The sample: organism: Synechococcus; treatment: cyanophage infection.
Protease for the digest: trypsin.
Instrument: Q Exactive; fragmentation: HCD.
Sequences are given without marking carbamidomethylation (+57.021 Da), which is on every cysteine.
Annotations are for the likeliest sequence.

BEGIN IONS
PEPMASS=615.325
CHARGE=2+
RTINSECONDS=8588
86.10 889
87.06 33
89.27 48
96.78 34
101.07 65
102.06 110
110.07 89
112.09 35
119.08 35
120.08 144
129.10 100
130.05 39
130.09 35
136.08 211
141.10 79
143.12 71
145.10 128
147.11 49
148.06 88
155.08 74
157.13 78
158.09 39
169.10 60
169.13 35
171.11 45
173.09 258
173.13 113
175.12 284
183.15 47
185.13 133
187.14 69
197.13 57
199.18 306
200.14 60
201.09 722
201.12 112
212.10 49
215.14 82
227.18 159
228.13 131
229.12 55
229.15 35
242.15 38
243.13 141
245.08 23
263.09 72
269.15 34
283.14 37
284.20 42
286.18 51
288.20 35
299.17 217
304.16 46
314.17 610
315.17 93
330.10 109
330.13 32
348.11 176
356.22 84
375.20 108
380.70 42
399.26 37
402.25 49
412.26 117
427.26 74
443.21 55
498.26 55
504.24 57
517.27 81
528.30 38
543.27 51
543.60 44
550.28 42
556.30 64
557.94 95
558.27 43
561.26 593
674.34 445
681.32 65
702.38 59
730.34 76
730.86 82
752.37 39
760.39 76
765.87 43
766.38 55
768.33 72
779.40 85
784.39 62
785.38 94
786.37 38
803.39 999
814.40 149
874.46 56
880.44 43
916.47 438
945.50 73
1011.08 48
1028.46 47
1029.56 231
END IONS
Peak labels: y1 at 175.12 | y2 at 304.16 | y3 at 375.20 | y4 at 504.24 | y5 at 561.26 | y6 at 674.34 | y7 at 803.39 | y8 at 916.47 | y9 at 1029.56 | b2 at 201.09 | b3 at 314.17 | b4 at 427.26 | b5 at 556.30 | y1-NH3 at 158.09 | y7-H2O at 785.38 | a2 at 173.09 | a3 at 286.18 | a4 at 399.26 | a5 at 528.30 | int LG-CO at 143.12 | int LG at 171.11 | int LI-CO at 199.18 | int EL-CO at 215.14 | int LI at 227.18 | int EL at 243.13 | int EAE at 330.13 | int ELI at 356.22 | Imm-L/I at 86.10 | Imm-E at 102.06 | Imm-R-NH3 at 112.09
Call: AELIELGEAER
Chance of being right: 0.99
Mods: none
Molecular formula: C52H88N14O20
Calculated monoisotopic mass: 1228.6299 Da
Intensity explained: 59%
Cleavages seen: 9 of 10
Precursor neutral mass: 1228.635 Da